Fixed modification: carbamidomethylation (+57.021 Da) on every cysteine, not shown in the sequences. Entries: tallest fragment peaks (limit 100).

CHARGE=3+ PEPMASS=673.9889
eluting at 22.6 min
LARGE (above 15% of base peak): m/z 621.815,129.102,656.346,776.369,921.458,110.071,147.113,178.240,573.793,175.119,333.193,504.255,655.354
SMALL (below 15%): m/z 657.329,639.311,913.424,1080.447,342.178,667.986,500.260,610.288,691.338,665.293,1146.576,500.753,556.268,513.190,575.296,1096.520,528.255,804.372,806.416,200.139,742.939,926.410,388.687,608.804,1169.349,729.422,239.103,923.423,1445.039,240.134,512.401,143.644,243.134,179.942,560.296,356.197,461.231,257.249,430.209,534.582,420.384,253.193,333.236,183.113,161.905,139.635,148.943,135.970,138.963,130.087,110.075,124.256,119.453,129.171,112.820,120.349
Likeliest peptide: RQQLEHEWHHSVYDR [0.99]
Molecular formula: C88H126N30O26
Mass error: -0.5 ppm
Share of listed intensity explained: 22%
Cleavages seen: 7 of 14
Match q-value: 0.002
Neutral mass: 2018.945 Da
Specificity: one end was not made by the enzyme
Stretches of unproven order: R1-Q3, L4-E5, H6-E7, S11-D14
Annotated peaks: 175.12 = y1; 639.31 = y5; 776.37 = y6; 388.69 = y6^2; 913.42 = y7; 804.37 = y12^2; 655.35 = b5; 921.46 = b7; 461.23 = b7^2; 691.34 = b10^2; 923.42 = b14^2; 667.99 = p-18^3; 110.07 = imm. H

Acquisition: Species of origin: Prevotella intermedia ATCC 25611 = DSM 20706. The sample: strain: ATCC 25611. The proteins were cleaved with trypsin. MS instrument: Orbitrap Fusion Lumos | fragmentation: HCD.